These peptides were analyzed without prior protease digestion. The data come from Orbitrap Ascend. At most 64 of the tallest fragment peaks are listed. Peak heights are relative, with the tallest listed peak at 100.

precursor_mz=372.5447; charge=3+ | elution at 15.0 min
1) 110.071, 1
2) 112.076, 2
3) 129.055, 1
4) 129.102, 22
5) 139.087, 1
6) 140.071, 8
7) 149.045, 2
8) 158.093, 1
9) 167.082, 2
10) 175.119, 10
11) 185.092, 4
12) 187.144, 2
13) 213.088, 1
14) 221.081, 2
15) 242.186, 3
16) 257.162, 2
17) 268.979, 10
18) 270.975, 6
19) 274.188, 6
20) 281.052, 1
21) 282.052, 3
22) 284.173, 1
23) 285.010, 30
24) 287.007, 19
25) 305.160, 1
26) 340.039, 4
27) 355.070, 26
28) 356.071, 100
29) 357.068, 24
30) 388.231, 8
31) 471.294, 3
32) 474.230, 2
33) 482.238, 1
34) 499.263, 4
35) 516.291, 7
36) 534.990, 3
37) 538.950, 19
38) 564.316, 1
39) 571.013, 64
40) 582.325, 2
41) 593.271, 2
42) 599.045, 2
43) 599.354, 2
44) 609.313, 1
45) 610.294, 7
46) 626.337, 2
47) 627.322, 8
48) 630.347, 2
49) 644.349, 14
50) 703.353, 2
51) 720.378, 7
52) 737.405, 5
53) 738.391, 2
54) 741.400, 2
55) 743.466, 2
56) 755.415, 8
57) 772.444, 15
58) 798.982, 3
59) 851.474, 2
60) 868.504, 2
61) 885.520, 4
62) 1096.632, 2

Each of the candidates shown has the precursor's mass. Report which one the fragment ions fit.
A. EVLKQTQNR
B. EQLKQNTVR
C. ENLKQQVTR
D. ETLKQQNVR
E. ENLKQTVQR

Select D (ETLKQQNVR). Matched b and y ions stand at 1 for A, 3 for B, 2 for C, 7 for D and 1 for E.

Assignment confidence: high, 99%
Peak labels: 175.119 [y1] | 274.188 [y2] | 388.231 [y3] | 516.291 [y4] | 644.349 [y5] | 772.444 [y6] | 885.520 [y7] | 158.093 [y1-NH3] | 257.162 [y2-NH3] | 499.263 [y4-NH3] | 627.322 [y5-NH3] | 755.415 [y6-NH3] | 868.504 [y7-NH3] | 213.088 [b2-H2O] | 582.325 [b5-H2O]